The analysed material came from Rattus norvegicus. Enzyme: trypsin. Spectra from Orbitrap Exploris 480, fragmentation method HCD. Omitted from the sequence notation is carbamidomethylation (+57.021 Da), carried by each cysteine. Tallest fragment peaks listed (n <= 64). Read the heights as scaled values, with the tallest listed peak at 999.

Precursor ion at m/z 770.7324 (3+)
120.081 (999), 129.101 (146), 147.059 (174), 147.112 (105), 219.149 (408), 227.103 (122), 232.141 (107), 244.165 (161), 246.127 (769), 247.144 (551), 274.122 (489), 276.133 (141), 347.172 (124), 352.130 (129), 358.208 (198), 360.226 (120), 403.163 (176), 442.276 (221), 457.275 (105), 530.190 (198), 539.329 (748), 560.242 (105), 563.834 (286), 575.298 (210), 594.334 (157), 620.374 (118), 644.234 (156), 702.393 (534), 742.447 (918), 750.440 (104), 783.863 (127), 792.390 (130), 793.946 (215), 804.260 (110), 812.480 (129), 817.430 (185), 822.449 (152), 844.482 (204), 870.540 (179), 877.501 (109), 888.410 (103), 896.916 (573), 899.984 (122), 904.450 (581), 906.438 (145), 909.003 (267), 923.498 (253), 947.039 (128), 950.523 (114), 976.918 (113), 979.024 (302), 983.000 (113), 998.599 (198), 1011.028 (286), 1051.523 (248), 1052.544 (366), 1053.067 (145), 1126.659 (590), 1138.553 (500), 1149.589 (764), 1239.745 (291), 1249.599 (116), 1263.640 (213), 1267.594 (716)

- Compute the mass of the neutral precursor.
  2309.175 Da, obtained as 3 × (m/z − 1.00728).

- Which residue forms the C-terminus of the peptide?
  Lysine [K].

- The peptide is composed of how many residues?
  22 amino acid residues.

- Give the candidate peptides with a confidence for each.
  AAFGM[Oxidation]ETSM[Oxidation]LLGAQKPLSQAVK
Confidence: 0.99
Lower-ranked matches: none found

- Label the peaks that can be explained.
  m/z 120.081: imm. F
m/z 742.447: y7
m/z 1126.659: y11
m/z 979.024: y19-CH4SO++
m/z 1239.745: y12
m/z 563.834: y11++
m/z 1011.028: y19++
m/z 909.003: y17++
m/z 793.946: y15++
m/z 844.482: y16++
m/z 998.599: y9
m/z 870.540: y8
m/z 129.101: y1-H2O
m/z 276.133: int. AFG
m/z 812.480: y16-CH4SO++
m/z 352.130: int. FGM[Oxidation]
m/z 347.172: b4
m/z 899.984: y17-H2O++
m/z 620.374: y12++
m/z 147.112: y1
m/z 750.440: y14++

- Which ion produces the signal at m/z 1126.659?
  The annotation at m/z 1126.659 is y11, which stands for the last 11 residues (GAQKPLSQAVK), charge 1+.

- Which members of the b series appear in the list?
  b4.

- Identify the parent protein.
  Cytochrome P450, family 46, subfamily a, polypeptide 1 (Cyp46a1, A0ABK0LFA2), residues 195 to 216 (other genes whose proteins hold it: 1).

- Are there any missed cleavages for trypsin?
  There are none.